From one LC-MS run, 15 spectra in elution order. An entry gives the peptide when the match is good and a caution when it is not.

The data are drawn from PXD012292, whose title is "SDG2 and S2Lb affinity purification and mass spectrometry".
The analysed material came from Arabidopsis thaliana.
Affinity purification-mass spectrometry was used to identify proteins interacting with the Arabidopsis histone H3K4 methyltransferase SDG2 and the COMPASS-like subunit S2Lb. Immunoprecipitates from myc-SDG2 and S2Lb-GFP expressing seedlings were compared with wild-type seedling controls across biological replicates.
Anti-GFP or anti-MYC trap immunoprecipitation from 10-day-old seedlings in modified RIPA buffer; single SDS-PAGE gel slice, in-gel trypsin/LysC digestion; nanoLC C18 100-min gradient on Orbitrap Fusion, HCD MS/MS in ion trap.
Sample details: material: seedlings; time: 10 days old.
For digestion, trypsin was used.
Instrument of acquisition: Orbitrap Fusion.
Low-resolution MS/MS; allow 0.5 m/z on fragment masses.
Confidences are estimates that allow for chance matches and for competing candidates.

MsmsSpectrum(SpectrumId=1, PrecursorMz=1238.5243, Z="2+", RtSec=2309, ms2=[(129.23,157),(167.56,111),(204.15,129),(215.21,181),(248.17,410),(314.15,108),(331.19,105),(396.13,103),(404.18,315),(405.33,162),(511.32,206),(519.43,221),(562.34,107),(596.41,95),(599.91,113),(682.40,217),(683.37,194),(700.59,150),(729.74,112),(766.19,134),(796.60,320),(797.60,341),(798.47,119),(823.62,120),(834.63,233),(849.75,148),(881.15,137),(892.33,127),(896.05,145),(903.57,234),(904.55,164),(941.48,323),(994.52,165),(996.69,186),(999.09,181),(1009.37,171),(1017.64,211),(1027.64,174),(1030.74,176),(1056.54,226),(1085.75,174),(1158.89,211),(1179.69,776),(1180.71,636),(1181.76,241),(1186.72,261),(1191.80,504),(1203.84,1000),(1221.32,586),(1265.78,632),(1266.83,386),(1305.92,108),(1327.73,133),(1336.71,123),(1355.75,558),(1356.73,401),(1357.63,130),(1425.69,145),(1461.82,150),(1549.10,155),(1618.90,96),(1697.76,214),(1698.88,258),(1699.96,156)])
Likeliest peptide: LEAQGNSTGGTSW[Oxidation]DDGSDYDGVTK
Confidence: toss-up
Fragment matches: 129.23 = y_1-18; 215.21 = a_2; 248.17 = y_2; 314.15 = b_3; 404.18 = y_4; 519.43 = y_5; 596.41 = b_6-17; 682.40 = y_6 or b_7-18; 797.60 = y_7; 798.47 = y_7+i; 941.48 = y_9; 1056.54 = y_10

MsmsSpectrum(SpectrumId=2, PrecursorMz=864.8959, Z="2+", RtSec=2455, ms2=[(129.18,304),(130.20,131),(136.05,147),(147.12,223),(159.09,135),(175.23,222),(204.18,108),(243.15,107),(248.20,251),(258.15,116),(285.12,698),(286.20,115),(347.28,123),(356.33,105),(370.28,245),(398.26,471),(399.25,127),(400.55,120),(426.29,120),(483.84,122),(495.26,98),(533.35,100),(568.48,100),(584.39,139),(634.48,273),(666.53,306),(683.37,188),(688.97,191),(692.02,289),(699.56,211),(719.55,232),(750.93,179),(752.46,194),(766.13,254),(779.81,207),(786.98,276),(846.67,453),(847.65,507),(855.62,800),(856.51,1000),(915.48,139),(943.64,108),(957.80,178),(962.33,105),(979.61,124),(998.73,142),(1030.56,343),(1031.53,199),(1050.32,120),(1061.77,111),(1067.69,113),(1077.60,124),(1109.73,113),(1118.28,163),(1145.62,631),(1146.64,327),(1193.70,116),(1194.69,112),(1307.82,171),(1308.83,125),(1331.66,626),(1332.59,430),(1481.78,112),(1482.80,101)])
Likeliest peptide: [Acetyl]-GANLWDDGSTHDAVTK
Confidence: very likely
Elemental formula: C73H109N21O28; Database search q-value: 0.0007
Fragment matches: 129.18 = y_1-18; 147.12 = y_1; 159.09 = immonium W; 248.20 = y_2; 285.12 = b_3; 347.28 = y_3; 370.28 = a_4; 398.26 = b_4; 399.25 = b_4+i; 533.35 = y_5; 584.39 = b_5; 666.53 = y_12^2; 692.02 = b_13^2; 855.62 = precursor-18^2; 915.48 = y_9; 1030.56 = y_10; 1031.53 = y_10+i; 1145.62 = y_11; 1146.64 = y_11+i; 1331.66 = y_12; 1332.59 = y_12+i; 1481.78 = b_14; 1482.80 = b_14+i

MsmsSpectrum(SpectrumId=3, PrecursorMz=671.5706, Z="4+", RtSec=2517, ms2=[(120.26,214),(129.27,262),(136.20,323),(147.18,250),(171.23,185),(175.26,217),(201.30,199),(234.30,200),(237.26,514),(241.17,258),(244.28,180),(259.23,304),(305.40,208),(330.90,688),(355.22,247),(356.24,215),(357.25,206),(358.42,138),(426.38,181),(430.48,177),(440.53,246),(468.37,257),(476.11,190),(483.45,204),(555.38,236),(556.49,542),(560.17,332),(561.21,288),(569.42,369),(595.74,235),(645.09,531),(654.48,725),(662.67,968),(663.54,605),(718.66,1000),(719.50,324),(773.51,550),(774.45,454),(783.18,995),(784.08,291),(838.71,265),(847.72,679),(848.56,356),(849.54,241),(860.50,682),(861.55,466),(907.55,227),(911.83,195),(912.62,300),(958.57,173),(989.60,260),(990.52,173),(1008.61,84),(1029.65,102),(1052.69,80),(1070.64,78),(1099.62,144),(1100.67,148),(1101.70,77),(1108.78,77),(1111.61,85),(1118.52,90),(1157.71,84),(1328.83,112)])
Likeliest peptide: VHSVDSERPISVEEEESGFTYASK with an M+1 precursor
Confidence: near certain
Elemental formula: C115H176N30O44; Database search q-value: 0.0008; Source protein: BRAP2 RING ZnF UBP domain-containing protein 1 (BRIZ1, E5KGE0); Position in protein: 6-29
Fragment matches: 120.26 = immonium F; 129.27 = y_1-18; 136.20 = immonium Y; 147.18 = y_1; 234.30 = y_2; 237.26 = b_2; 305.40 = y_3; 468.37 = y_4; 569.42 = y_5; 645.09 = b_12-18^2; 718.66 = b_13^2; 773.51 = y_7; 783.18 = b_14^2; 838.71 = y_15^2 or b_15-18^2; 847.72 = b_15^2; 860.50 = y_8; 861.55 = y_8+i; 911.83 = b_16^2; 989.60 = y_9; 990.52 = y_9+i; 1029.65 = y_18^2; 1100.67 = y_10-18; 1101.70 = y_10-18+i; 1118.52 = y_10

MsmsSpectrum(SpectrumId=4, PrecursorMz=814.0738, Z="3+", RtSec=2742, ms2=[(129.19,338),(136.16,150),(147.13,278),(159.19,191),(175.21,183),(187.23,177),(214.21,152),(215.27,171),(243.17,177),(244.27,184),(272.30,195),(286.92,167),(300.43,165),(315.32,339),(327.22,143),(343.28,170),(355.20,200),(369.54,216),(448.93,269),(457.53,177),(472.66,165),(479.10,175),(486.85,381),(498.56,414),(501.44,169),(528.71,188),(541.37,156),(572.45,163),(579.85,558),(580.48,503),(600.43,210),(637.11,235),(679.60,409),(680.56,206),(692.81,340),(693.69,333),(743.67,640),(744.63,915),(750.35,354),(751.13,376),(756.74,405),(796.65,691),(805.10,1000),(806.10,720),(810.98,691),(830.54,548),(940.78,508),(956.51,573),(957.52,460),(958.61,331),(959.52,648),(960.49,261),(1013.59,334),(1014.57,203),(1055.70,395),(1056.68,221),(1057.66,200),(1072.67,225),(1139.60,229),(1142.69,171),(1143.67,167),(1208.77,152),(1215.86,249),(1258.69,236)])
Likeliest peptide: RGGADVTVASVENQVGVDAC[Carbamidomethyl]HGIK with an M+1 precursor
Confidence: long shot
Fragment matches: 129.19 = a_1 or y_1-18; 136.16 = b_3^2; 147.13 = y_1; 159.19 = y_3^2; 214.21 = b_2; 243.17 = a_3 or y_2-17; 343.28 = y_6^2; 479.10 = y_9^2; 528.71 = y_10^2; 692.81 = b_14^2; 956.51 = y_9; 1013.59 = b_11; 1014.57 = b_11+i; 1055.70 = y_10; 1056.68 = y_10+i; 1142.69 = b_12

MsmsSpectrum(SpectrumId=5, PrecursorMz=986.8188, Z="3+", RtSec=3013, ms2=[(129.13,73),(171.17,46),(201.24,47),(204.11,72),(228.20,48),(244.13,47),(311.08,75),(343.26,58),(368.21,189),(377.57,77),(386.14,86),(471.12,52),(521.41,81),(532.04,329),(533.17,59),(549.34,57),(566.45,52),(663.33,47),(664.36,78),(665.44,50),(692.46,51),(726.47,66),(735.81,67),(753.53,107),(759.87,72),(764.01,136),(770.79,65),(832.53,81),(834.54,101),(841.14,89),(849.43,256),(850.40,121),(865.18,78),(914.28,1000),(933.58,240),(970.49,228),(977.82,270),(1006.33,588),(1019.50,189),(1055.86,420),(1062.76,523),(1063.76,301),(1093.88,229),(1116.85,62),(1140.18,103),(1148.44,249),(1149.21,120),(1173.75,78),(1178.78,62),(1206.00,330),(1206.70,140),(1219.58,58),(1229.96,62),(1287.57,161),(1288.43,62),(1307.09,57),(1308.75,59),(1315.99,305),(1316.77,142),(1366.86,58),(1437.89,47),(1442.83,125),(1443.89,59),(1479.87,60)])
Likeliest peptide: [Delta:H(2)C(2)]-GGSTGYDNAVALPAGGRGDEEELVKENVK
Confidence: long shot
Fragment matches: 129.13 = y_1-18; 311.08 = b_4-18; 343.26 = y_3-17; 368.21 = b_5-18; 386.14 = b_5; 549.34 = b_6; 664.36 = b_7; 849.43 = b_9; 850.40 = b_9+i; 914.28 = y_17^2; 970.49 = y_18^2; 1006.33 = y_19^2; 1019.50 = b_11; 1055.86 = y_20^2; 1148.44 = y_22^2; 1206.00 = y_23^2; 1287.57 = y_24^2; 1315.99 = y_25^2

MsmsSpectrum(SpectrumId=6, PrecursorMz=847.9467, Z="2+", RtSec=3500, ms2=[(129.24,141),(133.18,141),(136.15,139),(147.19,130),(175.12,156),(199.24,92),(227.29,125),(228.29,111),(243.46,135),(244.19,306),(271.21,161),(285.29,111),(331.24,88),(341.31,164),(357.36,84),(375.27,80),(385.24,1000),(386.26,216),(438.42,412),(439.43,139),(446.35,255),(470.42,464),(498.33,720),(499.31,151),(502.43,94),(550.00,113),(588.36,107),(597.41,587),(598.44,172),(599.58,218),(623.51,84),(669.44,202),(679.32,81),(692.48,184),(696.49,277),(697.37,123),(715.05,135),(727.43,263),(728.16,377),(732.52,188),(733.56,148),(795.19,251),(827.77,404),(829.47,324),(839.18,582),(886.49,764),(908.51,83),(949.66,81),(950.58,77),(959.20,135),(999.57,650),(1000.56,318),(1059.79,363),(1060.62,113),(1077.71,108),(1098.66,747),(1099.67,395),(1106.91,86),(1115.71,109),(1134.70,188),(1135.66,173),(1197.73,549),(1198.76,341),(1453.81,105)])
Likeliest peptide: [Acetyl]-VENIVVIGHSAC[Carbamidomethyl]GGIK
Confidence: very likely
Elemental formula: C73H123N21O23S; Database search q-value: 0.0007
Fragment matches: 129.24 = y_1-18; 147.19 = y_1; 271.21 = b_2; 357.36 = a_3 or y_4-17; 385.24 = b_3; 386.26 = b_3+i; 498.33 = b_4; 499.31 = b_4+i; 502.43 = b_9^2; 550.00 = y_11^2; 588.36 = y_6-17; 597.41 = b_5; 598.44 = b_5+i; 599.58 = y_12^2; 692.48 = y_7; 696.49 = b_6; 697.37 = b_6+i; 829.47 = y_8; 839.18 = precursor-18^2; 886.49 = y_9; 999.57 = y_10; 1000.56 = y_10+i; 1098.66 = y_11; 1099.67 = y_11+i; 1197.73 = y_12; 1198.76 = y_12+i

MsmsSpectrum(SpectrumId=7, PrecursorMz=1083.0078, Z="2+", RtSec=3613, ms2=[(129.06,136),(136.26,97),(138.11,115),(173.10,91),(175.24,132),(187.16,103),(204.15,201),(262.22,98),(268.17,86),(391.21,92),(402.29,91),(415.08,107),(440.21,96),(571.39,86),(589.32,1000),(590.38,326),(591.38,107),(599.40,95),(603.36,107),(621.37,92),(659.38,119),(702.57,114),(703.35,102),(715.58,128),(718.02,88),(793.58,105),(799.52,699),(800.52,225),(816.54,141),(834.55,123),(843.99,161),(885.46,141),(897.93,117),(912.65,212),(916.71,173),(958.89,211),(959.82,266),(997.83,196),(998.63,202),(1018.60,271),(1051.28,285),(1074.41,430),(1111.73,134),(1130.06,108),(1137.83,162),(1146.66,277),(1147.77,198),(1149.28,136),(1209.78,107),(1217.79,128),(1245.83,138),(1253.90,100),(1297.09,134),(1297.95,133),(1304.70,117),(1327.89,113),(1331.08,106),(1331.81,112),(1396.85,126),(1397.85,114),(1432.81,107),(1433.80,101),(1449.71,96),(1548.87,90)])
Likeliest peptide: ATLDSEDTNASM[Oxidation]LPLPTEDK with an M+1 precursor
Confidence: near certain
Elemental formula: C89H146N22O38S; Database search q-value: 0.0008
Fragment matches: 173.10 = b_2; 262.22 = y_2; 268.17 = b_3-18; 391.21 = y_3; 571.39 = y_5-18; 589.32 = y_5; 590.38 = y_5+i; 599.40 = b_6-18; 702.57 = y_6; 799.52 = y_7; 800.52 = y_7+i; 912.65 = y_8; 1018.60 = b_10; 1074.41 = precursor-17^2; 1146.66 = y_10; 1147.77 = y_10+i; 1217.79 = y_11; 1331.81 = y_12; 1432.81 = y_13; 1433.80 = y_13+i

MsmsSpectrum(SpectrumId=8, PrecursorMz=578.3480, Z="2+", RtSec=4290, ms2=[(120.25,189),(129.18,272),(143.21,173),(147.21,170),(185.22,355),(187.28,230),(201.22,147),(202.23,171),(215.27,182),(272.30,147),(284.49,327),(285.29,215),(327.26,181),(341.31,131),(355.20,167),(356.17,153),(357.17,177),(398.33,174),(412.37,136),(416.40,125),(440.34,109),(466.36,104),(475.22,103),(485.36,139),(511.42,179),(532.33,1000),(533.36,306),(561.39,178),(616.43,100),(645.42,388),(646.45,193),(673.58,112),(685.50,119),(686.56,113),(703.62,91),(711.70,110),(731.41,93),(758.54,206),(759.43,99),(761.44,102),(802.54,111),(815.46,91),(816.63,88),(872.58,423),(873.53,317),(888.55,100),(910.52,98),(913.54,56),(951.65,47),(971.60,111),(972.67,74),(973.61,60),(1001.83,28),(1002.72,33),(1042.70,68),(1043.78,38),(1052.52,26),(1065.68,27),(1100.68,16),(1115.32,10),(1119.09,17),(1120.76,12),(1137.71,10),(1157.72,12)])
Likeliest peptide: LAVNLIP[Oxidation]FPR
Confidence: likely
Other candidates: LAVNLIPFP[Oxidation]R (long shot)
Fragment matches under the best match: 120.25 = immonium F; 185.22 = b_2; 272.30 = y_2; 398.33 = b_4; 511.42 = b_5; 532.33 = y_4; 533.36 = y_4+i; 645.42 = y_5; 646.45 = y_5+i; 758.54 = y_6; 759.43 = y_6+i; 872.58 = y_7; 971.60 = y_8; 972.67 = y_8+i; 1042.70 = y_9; 1043.78 = y_9+i

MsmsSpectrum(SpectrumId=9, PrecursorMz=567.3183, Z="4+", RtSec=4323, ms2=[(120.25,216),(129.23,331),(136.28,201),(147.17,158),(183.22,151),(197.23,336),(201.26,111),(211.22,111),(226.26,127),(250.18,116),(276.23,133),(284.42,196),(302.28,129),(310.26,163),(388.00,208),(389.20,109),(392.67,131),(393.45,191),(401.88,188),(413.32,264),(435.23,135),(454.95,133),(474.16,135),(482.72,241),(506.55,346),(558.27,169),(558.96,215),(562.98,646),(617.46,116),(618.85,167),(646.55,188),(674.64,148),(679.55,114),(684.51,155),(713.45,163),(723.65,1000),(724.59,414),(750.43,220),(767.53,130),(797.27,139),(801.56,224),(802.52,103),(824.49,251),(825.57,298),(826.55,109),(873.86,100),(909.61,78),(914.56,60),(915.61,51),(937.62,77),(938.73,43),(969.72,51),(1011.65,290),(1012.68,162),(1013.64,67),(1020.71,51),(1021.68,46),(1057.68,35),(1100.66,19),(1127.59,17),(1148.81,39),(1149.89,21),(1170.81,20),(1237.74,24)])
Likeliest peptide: QSITDKFPTVHPLAIDLIEK with an M+1 precursor
Confidence: near certain
Elemental formula: C104H169N25O31; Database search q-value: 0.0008; Source protein: Mitogen-activated protein kinase 6 (MPK6, Q39026); Position in protein: 308-327
Fragment matches: 120.25 = immonium F; 129.23 = y_1-18; 147.17 = y_1; 276.23 = y_2; 482.72 = y_13^3; 506.55 = y_9^2; 562.98 = precursor-18^4; 617.46 = y_5; 618.85 = b_11-18^2; 646.55 = y_17^3; 713.45 = y_6-17 or y_19^3; 723.65 = y_13^2; 797.27 = y_14^2; 801.56 = y_7; 802.52 = y_7+i; 909.61 = y_16-18^2; 914.56 = y_8; 1011.65 = y_9; 1012.68 = y_9+i; 1100.66 = b_10-17; 1148.81 = y_10; 1149.89 = y_10+i; 1237.74 = b_11-17

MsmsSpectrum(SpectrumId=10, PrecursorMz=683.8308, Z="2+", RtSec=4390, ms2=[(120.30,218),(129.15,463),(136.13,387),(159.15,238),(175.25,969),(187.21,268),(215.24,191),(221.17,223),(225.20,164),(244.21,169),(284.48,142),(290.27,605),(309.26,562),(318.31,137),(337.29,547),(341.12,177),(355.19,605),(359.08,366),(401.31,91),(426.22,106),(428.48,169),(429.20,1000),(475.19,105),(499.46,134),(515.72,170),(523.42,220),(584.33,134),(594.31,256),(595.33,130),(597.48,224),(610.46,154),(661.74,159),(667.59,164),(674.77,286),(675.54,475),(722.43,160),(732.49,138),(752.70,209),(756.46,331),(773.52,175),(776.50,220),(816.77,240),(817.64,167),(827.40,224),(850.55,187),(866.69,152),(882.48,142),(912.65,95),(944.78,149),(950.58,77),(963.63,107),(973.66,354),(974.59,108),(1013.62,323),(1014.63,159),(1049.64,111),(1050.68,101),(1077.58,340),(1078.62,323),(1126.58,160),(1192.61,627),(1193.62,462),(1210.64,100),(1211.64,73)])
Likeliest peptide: [Delta:H(2)C(2)]-FYWAPTREDR
Confidence: very likely
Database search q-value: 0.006
Fragment matches: 136.13 = immonium Y; 159.15 = immonium W; 175.25 = y_1; 290.27 = y_2; 309.26 = a_2; 337.29 = b_2; 401.31 = y_3-18; 515.72 = y_8^2; 523.42 = b_3; 594.31 = b_4; 595.33 = b_4+i; 597.48 = y_9^2; 674.77 = precursor-18^2; 756.46 = y_6-17; 773.52 = y_6; 1077.58 = b_8; 1192.61 = b_9; 1193.62 = y_9

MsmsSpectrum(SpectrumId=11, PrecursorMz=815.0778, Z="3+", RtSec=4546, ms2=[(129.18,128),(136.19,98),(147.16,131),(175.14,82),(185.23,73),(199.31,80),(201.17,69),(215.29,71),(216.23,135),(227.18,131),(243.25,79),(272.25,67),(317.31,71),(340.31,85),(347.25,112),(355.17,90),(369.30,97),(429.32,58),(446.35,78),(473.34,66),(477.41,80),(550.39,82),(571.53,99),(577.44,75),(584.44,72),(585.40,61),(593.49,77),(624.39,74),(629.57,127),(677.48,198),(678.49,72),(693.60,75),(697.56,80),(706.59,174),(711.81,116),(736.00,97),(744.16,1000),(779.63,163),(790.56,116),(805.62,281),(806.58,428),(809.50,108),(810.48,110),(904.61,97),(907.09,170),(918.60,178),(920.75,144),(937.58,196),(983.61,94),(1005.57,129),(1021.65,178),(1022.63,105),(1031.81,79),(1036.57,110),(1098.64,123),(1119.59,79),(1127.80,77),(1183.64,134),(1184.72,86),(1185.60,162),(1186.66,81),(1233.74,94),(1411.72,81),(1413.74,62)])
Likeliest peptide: VLGVHMC[Carbamidomethyl]GEDSPEIIQGFGVAVK with an M+1 precursor
Confidence: near certain
Elemental formula: C107H172N28O33S2; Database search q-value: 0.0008
Fragment matches: 129.18 = y_1-18; 147.16 = y_1; 185.23 = a_2; 317.31 = y_3; 369.30 = b_4; 473.34 = y_5; 584.44 = b_11-18^2; 593.49 = b_11^2; 629.57 = y_12^2; 677.48 = y_7; 678.49 = y_7+i; 697.56 = b_13-18^2; 706.59 = b_13^2; 744.16 = y_21^3; 805.62 = y_8; 810.48 = b_15-18^2; 918.60 = y_9; 983.61 = b_9; 1031.81 = y_10; 1098.64 = b_10; 1185.60 = b_11; 1186.66 = b_11+i; 1411.72 = b_13

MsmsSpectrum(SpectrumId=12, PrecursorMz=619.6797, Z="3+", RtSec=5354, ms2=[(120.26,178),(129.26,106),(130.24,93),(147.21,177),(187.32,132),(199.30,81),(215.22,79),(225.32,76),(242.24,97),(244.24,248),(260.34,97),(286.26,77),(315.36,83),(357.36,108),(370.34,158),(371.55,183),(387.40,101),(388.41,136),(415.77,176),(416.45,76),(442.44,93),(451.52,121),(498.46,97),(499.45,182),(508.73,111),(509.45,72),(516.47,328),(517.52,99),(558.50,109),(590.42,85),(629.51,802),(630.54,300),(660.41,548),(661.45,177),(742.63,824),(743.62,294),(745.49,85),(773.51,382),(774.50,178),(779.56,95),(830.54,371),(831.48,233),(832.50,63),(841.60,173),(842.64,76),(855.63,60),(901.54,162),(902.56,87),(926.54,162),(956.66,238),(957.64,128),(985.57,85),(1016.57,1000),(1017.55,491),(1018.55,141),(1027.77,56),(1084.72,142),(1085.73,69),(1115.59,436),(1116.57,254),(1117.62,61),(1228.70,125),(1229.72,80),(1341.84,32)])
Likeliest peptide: [Acetyl]-RAEGGFLGADVILQQLK
Confidence: toss-up
Fragment matches: 120.26 = immonium F; 129.26 = y_1-18; 147.21 = y_1; 199.30 = b_1; 242.24 = a_2 or y_2-18; 260.34 = y_2; 315.36 = y_5^2; 370.34 = y_3-18; 387.40 = b_7^2; 388.41 = y_3; 415.77 = b_8^2; 442.44 = b_9-18^2; 451.52 = b_9^2; 498.46 = y_4-18; 508.73 = b_10^2; 516.47 = y_4; 517.52 = y_4+i; 558.50 = b_11^2; 590.42 = y_11-18^2; 629.51 = y_5; 630.54 = y_5+i; 660.41 = b_6; 661.45 = b_6+i; 742.63 = y_6; 743.62 = y_6+i; 745.49 = a_7; 773.51 = b_7; 774.50 = b_7+i; 830.54 = b_8; 831.48 = b_8+i; 841.60 = y_7; 842.64 = y_7+i; 901.54 = b_9; 902.56 = b_9+i; 956.66 = y_8; 957.64 = y_8+i; 1016.57 = b_10; 1017.55 = b_10+i; 1027.77 = y_9; 1084.72 = y_10; 1085.73 = y_10+i; 1115.59 = b_11; 1116.57 = b_11+i; 1228.70 = b_12; 1229.72 = b_12+i; 1341.84 = b_13

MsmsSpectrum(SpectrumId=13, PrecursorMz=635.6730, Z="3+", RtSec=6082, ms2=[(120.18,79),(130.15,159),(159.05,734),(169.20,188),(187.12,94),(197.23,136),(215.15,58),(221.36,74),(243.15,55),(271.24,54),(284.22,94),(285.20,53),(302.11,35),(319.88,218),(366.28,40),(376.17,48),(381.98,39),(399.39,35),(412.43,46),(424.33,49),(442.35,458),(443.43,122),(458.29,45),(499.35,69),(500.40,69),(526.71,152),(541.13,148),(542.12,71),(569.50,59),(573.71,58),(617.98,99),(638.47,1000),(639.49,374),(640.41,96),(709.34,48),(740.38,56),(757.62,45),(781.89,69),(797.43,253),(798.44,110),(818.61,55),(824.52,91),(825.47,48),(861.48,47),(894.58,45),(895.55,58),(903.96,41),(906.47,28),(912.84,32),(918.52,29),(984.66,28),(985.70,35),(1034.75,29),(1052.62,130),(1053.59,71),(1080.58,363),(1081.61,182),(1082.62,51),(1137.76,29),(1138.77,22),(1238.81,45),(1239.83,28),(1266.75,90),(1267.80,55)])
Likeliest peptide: DFVHLAGGPWWPVPLGR with an M+1 precursor
Confidence: near certain
Elemental formula: C93H130N24O20; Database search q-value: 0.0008; Source protein: Peroxidase 70 (PER70, Q9FMI7); Position in protein: 135-151
Fragment matches: 120.18 = immonium F; 159.05 = immonium W; 215.15 = y_2-17; 271.24 = y_5^2; 319.88 = y_6^2; 399.39 = b_8^2; 424.33 = y_4-18; 442.35 = y_4; 443.43 = y_4+i; 499.35 = b_4; 541.13 = b_10^2; 638.47 = y_6; 639.49 = y_6+i; 740.38 = b_7; 797.43 = b_8; 798.44 = b_8+i; 824.52 = y_7; 825.47 = y_7+i; 894.58 = b_9; 1052.62 = a_10; 1080.58 = b_10; 1081.61 = b_10+i; 1266.75 = b_11; 1267.80 = b_11+i

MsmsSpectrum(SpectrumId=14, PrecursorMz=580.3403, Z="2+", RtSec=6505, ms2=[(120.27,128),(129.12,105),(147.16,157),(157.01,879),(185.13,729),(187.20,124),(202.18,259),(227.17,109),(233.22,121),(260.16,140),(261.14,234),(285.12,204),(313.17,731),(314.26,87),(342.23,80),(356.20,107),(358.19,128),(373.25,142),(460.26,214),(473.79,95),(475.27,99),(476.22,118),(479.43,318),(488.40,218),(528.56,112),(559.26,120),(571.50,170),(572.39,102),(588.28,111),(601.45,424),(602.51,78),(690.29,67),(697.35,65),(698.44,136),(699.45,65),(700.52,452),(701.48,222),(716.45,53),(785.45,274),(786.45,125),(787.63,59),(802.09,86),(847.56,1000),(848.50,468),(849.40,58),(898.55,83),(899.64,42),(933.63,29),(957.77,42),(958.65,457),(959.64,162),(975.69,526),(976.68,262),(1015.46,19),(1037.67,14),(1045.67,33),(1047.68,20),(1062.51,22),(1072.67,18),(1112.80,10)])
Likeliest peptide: [Delta:H(2)C(2)]-SAQFVLDLLK
Confidence: likely
Fragment matches: 129.12 = y_1-18; 147.16 = y_1; 157.01 = a_2; 185.13 = b_2; 260.16 = y_2; 285.12 = a_3; 313.17 = b_3; 356.20 = y_3-17; 373.25 = y_3; 460.26 = b_4; 479.43 = y_8-18^2; 488.40 = y_4; 559.26 = b_5; 571.50 = precursor-18^2; 601.45 = y_5; 602.51 = y_5+i; 700.52 = y_6; 701.48 = y_6+i; 847.56 = y_7; 848.50 = y_7+i; 958.65 = y_8-17; 959.64 = y_8-17+i; 975.69 = y_8; 976.68 = y_8+i

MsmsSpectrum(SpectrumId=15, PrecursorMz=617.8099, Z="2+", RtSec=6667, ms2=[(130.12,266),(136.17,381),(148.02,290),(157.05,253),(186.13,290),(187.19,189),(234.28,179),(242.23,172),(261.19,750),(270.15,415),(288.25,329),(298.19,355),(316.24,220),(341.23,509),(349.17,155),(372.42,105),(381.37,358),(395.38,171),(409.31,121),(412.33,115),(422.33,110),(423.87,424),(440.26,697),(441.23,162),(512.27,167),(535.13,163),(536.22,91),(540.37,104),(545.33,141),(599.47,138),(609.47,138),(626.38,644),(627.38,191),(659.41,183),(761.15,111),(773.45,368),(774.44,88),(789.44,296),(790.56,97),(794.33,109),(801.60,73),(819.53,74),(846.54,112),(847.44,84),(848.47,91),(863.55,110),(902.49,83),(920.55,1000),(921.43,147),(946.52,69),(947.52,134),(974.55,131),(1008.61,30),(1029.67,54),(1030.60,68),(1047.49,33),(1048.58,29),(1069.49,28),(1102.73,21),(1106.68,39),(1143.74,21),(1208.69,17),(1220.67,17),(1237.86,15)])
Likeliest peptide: [Acetyl]-IQGVWYGQLE
Confidence: long shot
Other candidates: [Acetyl]-IQGVWYGQIE (long shot)
Fragment matches under the best match: 130.12 = y_1-18; 136.17 = immonium Y; 148.02 = y_1; 261.19 = y_2; 341.23 = b_3; 412.33 = a_4; 422.33 = b_4-18; 440.26 = b_4; 441.23 = b_4+i; 626.38 = b_5; 627.38 = b_5+i; 789.44 = b_6; 790.56 = b_6+i; 846.54 = b_7; 946.52 = a_8; 974.55 = b_8; 1069.49 = b_9-18